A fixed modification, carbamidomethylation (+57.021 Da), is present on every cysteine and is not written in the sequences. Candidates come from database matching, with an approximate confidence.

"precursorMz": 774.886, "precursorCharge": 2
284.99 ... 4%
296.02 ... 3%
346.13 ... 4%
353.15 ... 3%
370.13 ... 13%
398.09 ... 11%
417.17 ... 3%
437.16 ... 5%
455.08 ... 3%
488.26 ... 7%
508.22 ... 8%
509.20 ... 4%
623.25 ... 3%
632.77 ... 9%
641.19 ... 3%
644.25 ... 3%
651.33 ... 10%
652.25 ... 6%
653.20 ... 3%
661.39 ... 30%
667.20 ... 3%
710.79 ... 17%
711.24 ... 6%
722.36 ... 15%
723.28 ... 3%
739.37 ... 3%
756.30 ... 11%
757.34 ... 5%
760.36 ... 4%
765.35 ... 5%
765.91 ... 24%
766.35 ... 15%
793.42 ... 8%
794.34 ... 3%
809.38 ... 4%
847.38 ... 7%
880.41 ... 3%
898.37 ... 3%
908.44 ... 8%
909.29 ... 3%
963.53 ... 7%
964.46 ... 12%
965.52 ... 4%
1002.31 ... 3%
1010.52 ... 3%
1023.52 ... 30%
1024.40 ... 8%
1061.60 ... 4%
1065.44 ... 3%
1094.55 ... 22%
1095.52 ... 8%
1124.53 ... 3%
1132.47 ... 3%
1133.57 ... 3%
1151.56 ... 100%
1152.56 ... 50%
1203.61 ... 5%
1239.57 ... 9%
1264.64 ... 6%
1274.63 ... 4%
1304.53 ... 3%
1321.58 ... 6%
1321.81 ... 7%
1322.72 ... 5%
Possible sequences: {"AGVGIGADDAAYAAAGAK": 0.99}
Elemental formula: C66H105N19O24 | Calculated mass: 1547.7580 Da | Cleavages seen: 14 of 17 | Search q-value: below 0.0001
Matched peaks: y4 (346.13), y5 (417.17), y6 (488.26), y7 (651.33), y8 (722.36), y9 (793.42), y10 (908.44), y11 (1023.52), y12 (1094.55), y13 (1151.56), y14 (1264.64), y14++ (632.77), y15 (1321.58), y15++ (661.39), y16++ (710.79), b5 (398.09), b8 (641.19), b9 (756.30), b11 (898.37), b12 (1061.60), b13 (1132.47), b14 (1203.61), b15 (1274.63), y13-H2O (1133.57), y15-NH3 (1304.53), b6-H2O (437.16), b7-H2O (508.22), b8-H2O (623.25), b10-H2O (809.38), b11-H2O (880.41), a5 (370.13), parent-H2O++ (765.91), y8 13C (723.28), b9 13C (757.34), y9 13C (794.34), y10 13C (909.29), y11 13C (1024.40), y12 13C (1095.52), y13 13C (1152.56)

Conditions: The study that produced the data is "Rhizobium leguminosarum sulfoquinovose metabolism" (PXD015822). Source organism: Rhizobium cf. leguminosarum. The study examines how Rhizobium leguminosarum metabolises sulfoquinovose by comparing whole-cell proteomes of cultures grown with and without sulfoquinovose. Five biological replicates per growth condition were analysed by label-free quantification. The sample: material: whole cell lysate; treatment: sulfoquinovose. Digestion protease: trypsin. The instrument in this experiment was LTQ Orbitrap Elite; ions were fragmented by CID. Fragment m/z values are accurate only to about 0.5.